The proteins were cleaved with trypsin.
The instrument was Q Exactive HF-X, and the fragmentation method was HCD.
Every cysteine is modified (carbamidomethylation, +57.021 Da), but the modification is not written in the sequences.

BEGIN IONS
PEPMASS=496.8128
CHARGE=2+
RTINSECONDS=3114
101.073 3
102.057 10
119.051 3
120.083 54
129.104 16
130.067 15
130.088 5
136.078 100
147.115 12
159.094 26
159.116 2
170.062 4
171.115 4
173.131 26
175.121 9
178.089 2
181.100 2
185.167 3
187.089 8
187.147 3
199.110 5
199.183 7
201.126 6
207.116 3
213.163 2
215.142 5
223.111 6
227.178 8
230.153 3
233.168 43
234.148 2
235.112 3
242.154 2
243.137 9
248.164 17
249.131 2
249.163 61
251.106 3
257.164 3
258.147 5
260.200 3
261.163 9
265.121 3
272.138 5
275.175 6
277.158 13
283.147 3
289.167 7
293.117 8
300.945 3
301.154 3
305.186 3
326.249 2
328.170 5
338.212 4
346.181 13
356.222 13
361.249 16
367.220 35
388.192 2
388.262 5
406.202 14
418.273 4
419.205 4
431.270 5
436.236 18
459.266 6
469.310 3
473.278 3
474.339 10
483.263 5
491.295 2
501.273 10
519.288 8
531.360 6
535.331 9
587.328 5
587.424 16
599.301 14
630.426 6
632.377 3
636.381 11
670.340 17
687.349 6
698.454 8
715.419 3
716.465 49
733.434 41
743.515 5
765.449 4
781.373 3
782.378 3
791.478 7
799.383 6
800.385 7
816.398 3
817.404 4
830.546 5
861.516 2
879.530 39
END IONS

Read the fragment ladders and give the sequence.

The neutral mass calculated from the precursor m/z 496.8128 and charge 2+ is 991.611 Da.

y series from the C-terminal end, starting value H2O + H+ (19.018):
y1 147.115: +128.097 = K
y2 248.164: +101.049 = T
y3 361.249: +113.085 = L/I
y4 474.339: +113.090 = L/I
y5 587.424: +113.085 = L/I
y6 716.465: +129.041 = E
y7 879.530: +163.065 = Y
Whole peptide (MH+) minus the last y ion: 113.09 = L/I

b ladder as read from the N-terminus, with a proton (1.007) as the base:
b2 277.158: +276.151 = a gap that fits L/I + Y (order open)
b3 406.202: +129.044 = E
b4 519.288: +113.086 = L/I
b5 632.377: +113.089 = L/I
(MH+ - H2O) less the final b ion: 342.23 = an open gap

The peptide that matches is IYELLLTK, with a calculated mass of 991.595 Da. The ladders do not distinguish L from I.

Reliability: 0.99
Annotation:
136.08 → Imm-Y
249.16 → a2
716.47 → y6
879.53 → y7
248.16 → y2
361.25 → y3
587.42 → y5
129.10 → y1-H2O
406.20 → b3
356.22 → internal-ELL
277.16 → b2
147.12 → y1
102.06 → Imm-E
501.27 → b4-H2O
474.34 → y4
519.29 → b4
698.45 → y6-H2O
130.09 → y1-NH3
338.21 → internal-ELL-H2O
469.31 → internal-ELLL
230.15 → y2-H2O
632.38 → b5
491.30 → a4
388.19 → b3-H2O
861.52 → y7-H2O
Probable second peptide in the scan: KGDSLWEAYFNR [z=3] - y1 175.12, y2 289.17, b3 301.15, y3 436.24, y4 599.30, y5 670.34, y6 799.38, b7 816.40